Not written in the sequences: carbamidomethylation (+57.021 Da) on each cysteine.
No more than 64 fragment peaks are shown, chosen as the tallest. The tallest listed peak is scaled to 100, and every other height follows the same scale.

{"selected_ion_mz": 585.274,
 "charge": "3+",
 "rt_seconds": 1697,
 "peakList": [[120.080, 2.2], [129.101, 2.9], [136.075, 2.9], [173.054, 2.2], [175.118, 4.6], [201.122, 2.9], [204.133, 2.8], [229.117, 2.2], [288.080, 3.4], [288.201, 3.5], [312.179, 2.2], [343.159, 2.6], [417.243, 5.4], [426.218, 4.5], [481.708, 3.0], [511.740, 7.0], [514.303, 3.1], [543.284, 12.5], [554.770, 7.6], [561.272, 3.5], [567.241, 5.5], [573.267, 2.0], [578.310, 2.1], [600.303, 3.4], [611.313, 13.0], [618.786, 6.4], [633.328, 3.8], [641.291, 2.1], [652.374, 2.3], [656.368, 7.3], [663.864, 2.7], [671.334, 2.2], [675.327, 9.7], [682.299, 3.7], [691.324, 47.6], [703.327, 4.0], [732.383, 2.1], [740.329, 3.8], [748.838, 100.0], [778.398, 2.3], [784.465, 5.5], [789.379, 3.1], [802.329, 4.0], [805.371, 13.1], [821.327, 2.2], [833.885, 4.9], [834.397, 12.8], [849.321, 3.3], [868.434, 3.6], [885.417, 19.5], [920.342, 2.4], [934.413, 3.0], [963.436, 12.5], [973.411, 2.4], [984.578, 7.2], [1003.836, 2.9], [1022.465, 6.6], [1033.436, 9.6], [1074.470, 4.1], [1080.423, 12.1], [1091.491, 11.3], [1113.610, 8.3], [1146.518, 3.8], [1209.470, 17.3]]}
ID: SGIDCLQEYRDELR
ID confidence: almost certain
Calculated mass: 1752.8101 Da
Explained intensity: 53%
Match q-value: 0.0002
Neutral mass: 1752.800 Da
Identified fragments: 136.075: imm Y; 175.118: y1; 201.122: int ID-CO; 229.117: int ID; 288.201: y2; 417.243: y3; 426.218: y6²⁺; 554.770: y8²⁺; 611.313: y9²⁺; 671.334: y5-NH3; 691.324: y10²⁺; 740.329: y11-NH3²⁺; 748.838: y11²⁺; 805.371: y12²⁺; 833.885: y13²⁺; 834.397: y6-NH3; 963.436: y7-NH3; 1091.491: y8-NH3

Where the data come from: The origin of the sample is Polytomella sp. SAG 198.80. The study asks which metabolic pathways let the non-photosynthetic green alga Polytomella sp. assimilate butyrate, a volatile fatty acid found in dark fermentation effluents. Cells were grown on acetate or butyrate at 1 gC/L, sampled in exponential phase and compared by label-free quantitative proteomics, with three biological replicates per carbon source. Sample conditions: strain: SAG 198.80; material: cells; medium: HAP medium with acetate (1 gC/L); time: exponential growth phase. Protease used: trypsin. Instrument | Q Exactive HF.